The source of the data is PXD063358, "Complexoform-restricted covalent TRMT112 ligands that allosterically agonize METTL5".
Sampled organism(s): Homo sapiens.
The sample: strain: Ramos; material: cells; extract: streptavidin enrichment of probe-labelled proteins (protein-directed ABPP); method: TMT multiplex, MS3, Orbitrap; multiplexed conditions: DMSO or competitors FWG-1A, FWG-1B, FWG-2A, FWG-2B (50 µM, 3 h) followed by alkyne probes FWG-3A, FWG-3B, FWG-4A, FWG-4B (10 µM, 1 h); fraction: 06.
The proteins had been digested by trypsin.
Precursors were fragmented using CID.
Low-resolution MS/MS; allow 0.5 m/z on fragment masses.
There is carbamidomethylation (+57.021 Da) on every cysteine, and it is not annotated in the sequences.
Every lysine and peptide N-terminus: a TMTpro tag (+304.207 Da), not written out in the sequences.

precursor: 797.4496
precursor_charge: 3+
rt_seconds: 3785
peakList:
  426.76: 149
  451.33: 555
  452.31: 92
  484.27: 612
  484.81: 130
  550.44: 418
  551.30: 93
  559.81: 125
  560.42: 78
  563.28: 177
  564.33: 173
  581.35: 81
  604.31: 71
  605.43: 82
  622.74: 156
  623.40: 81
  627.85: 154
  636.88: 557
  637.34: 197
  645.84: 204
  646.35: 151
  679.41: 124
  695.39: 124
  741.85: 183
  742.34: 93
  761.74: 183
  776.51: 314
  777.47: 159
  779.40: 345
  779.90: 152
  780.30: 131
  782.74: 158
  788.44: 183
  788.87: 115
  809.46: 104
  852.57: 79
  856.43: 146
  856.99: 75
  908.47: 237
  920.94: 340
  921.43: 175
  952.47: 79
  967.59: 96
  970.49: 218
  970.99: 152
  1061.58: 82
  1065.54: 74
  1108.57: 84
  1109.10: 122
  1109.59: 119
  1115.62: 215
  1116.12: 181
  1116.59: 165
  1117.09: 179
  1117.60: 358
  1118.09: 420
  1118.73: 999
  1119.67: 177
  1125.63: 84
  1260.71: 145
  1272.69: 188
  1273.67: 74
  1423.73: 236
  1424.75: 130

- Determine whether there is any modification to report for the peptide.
  Modifications to report: none.

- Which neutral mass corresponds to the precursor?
  Subtract 1.00728 from the m/z and multiply the result by 3: 2389.327 Da.

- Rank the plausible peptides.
  KDDGTFPLDNEVK [almost certain, 99%]

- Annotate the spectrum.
  m/z 1118.73: y7
m/z 484.27: b3 2+
m/z 636.88: b6 2+
m/z 451.33: y1
m/z 550.44: y2
m/z 920.94: b11 2+
m/z 908.47: y5
m/z 1423.73: y10
m/z 970.49: b12 2+
m/z 1272.69: b6
m/z 741.85: b8 2+
m/z 1119.67: y7 13C
m/z 563.28: b5 2+
m/z 627.85: b6-H2O 2+
m/z 426.76: b2 2+
m/z 856.43: b10 2+
m/z 1424.75: y10 13C
m/z 559.81: y7 2+
m/z 679.41: y3
m/z 967.59: b3
m/z 551.30: y2 13C
m/z 452.31: y1 13C
m/z 1108.57: b5-NH3
m/z 1125.63: b5
m/z 852.57: b2
m/z 1273.67: b6 13C

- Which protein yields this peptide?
  DEP domain-containing mTOR-interacting protein (DEPTOR, Q8TB45), residues 119 to 131.

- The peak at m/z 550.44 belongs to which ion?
  Identity of m/z 550.44: y2 - the last 2 residues (VK), charge 1+.